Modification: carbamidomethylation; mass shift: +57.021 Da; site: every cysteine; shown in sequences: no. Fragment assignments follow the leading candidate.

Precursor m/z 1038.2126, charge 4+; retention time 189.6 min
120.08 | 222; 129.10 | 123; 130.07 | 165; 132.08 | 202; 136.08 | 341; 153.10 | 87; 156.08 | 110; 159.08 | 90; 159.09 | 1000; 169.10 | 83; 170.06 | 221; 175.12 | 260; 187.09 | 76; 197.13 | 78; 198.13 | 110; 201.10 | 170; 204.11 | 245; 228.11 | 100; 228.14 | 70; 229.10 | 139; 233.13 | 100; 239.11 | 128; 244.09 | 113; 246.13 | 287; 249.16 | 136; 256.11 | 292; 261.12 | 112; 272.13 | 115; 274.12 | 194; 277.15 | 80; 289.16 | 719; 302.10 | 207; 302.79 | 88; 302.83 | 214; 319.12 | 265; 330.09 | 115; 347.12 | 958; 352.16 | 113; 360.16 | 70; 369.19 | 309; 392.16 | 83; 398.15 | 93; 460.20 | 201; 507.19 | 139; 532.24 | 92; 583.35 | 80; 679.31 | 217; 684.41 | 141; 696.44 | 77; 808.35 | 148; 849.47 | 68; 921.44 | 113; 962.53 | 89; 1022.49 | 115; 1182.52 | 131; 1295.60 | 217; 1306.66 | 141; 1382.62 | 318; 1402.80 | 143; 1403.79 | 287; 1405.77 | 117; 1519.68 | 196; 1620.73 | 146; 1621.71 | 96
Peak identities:
- 175.12: y1 +R
- 289.16: y2 +N
- 532.24: y4 +QD
- 679.31: y5 +F
- 808.35: y6 +E
- 921.44: y7 +L
- 1022.49: y8 +T
- 1182.52: y9 +C
- 1295.60: y10 +L
- 1382.62: y11 +S
- 1519.68: y12 +H
- 1620.73: y13 +T
- 347.12: b2 +WC
- 460.20: b3 +I
- 272.13: y2-17
- 319.12: a2
- 201.10: internal-PM-28
- 228.14: internal-NI
- 229.10: internal-PM
- 233.13: internal-YP-28
- 239.11: internal-TH
- 244.09: internal-EN
- 246.13: internal-CI-28
- 249.16: internal-IY-28
- 261.12: internal-YP
- 274.12: internal-CI
- 277.15: internal-IY
- 392.16: internal-YPM
- 507.19: internal-PMYD
- 120.08: imm. F
- 136.08: imm. Y
- 159.09: imm. W
Best candidate: WCIYPMYDFTHCISDALENITHSLCTLEFQDNR (good)
Formula: C182H265N47O57S4; Error: +1.1 ppm; Protein's organism: Proteus mirabilis

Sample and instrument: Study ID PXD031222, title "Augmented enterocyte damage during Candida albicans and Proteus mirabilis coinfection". Organisms in this study: Candida albicans and Proteus mirabilis HI4320. Sample conditions: strain: HI4320; medium: KBM cell culture medium; treatment: none (unconditioned medium); time: 5 h. Cleaved with trypsin. Mass spectrometer: Q Exactive HF.